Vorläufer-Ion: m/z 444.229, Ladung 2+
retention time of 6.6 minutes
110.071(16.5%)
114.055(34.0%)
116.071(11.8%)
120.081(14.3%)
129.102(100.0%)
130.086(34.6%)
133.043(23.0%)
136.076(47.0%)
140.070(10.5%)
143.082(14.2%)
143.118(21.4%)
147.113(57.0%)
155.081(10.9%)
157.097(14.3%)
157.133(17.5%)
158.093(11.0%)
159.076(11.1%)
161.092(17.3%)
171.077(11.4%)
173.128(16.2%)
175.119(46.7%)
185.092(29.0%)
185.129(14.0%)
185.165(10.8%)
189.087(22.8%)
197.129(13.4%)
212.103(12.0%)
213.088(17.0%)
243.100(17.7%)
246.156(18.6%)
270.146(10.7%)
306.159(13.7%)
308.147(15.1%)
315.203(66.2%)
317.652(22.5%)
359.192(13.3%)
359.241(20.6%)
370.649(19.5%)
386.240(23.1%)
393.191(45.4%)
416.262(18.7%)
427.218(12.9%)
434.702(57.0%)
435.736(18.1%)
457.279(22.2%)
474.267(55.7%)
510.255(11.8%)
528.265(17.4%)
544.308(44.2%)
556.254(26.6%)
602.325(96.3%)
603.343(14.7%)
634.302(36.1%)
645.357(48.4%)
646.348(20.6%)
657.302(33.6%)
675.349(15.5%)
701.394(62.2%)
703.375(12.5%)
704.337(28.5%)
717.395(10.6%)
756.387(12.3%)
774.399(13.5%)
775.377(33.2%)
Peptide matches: {"[Acetyl]-AETSAAPAK": 0.99}
Modified residues: acetylation on the N-terminus; Formula: C37H62N10O15; Calculated mass: 886.4396 Da; Matched intensity: 28%; Backbone bonds with an ion: 7 of 8; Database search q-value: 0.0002; Source protein: H1.0 linker histone (LOC118287506, A0A2U9CLR0); Precursor neutral mass: 886.443 Da
Interpreted peaks: 114.055 -> b(1); 129.102 -> y(1)-H2O; 130.086 -> y(1)-NH3; 147.113 -> y(1); 243.100 -> b(2); 315.203 -> y(3); 386.240 -> y(4); 457.279 -> y(5); 544.308 -> y(6); 645.357 -> y(7); 756.387 -> y(8)-H2O; 774.399 -> y(8)

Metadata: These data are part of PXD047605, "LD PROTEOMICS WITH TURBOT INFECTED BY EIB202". organism=Scophthalmus maximus. Sample conditions: material: liver lipid droplets; time: 48 hours post-injection; treatment: PBS injection (control). The peptides come from proteins digested with trypsin. Recorded with HCD fragmentation (instrument: Q Exactive HF).